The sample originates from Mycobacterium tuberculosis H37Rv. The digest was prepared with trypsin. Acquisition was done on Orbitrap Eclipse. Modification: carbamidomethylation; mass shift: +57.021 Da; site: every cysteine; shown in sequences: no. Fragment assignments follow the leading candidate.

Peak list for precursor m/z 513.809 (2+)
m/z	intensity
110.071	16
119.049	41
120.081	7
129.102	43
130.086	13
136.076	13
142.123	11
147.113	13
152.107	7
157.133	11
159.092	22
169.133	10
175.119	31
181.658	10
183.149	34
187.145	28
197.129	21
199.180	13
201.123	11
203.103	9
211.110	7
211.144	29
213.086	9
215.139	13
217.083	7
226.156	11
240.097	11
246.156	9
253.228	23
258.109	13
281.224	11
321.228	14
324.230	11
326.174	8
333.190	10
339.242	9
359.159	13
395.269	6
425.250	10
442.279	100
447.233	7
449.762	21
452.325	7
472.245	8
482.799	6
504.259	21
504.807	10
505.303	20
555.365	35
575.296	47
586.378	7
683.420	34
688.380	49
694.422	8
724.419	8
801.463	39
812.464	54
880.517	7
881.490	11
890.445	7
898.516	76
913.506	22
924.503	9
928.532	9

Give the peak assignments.
* 129.102 = y1-H2O
* 130.086 = y1-NH3
* 147.113 = y1
* 159.092 = immonium W
* 226.156 = b2
* 321.228 = b3-H2O
* 324.230 = internal PLI
* 333.190 = y2
* 339.242 = b3
* 395.269 = internal PLIA
* 447.233 = y3
* 449.762 = y8²⁺
* 452.325 = b4
* 504.259 = y4
* 504.807 = prec-H2O²⁺
* 505.303 = prec-NH3²⁺
* 575.296 = y5
* 688.380 = y6
* 694.422 = b7
* 801.463 = y7
* 880.517 = b8
* 881.490 = y8-NH3
* 898.516 = y8

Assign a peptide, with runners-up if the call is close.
{"KPLIAGNWK": "confident"}
Another precursor seems to contribute: LTEQLPVAR, 2+, precursor 513.80. Ions: y1 175.119, b2 215.139, y2 246.156, y4 442.279, b4 472.245, y5 555.365, y6 683.420, y7 812.464